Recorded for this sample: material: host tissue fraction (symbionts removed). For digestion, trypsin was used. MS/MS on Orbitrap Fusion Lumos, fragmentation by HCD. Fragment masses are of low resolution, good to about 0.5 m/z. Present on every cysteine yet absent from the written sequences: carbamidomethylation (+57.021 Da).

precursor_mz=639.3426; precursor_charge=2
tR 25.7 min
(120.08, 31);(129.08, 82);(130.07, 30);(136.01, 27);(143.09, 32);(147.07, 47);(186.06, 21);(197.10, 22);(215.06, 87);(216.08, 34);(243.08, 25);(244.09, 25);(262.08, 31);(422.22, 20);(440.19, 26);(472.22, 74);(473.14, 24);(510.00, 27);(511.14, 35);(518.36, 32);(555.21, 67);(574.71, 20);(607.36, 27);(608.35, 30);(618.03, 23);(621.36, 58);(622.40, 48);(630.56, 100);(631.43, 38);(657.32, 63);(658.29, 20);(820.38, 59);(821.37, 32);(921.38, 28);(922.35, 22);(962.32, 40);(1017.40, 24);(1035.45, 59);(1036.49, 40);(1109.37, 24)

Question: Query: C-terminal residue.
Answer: The residue is lysine (K).

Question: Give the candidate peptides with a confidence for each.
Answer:
  EINTYGKPIDK (99%)

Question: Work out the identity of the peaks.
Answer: 147.07 is y1, 262.08 is y2, 472.22 is y4, 657.32 is y6, 820.38 is y7, 921.38 is y8, 1035.45 is y9, 518.36 is y9++, 574.71 is y10++, 243.08 is b2, 621.36 is b5, 129.08 is y1-H2O, 244.09 is y2-H2O, 1017.40 is y9-H2O, 440.19 is b4-H2O, 215.06 is a2, 630.56 is prec-H2O++, 136.01 is immonium Y, 473.14 is y4 M+1, 658.29 is y6 M+1, 821.37 is y7 M+1, 1036.49 is y9 M+1

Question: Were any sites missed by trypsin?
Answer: None were missed.

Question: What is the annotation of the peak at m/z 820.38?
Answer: m/z: 820.38 | Ion: y7 | Description: the last 7 residues (YGKPIDK), charge 1+

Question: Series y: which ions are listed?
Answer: y1, y2, y4, y6, y7, y8, y9 and y10.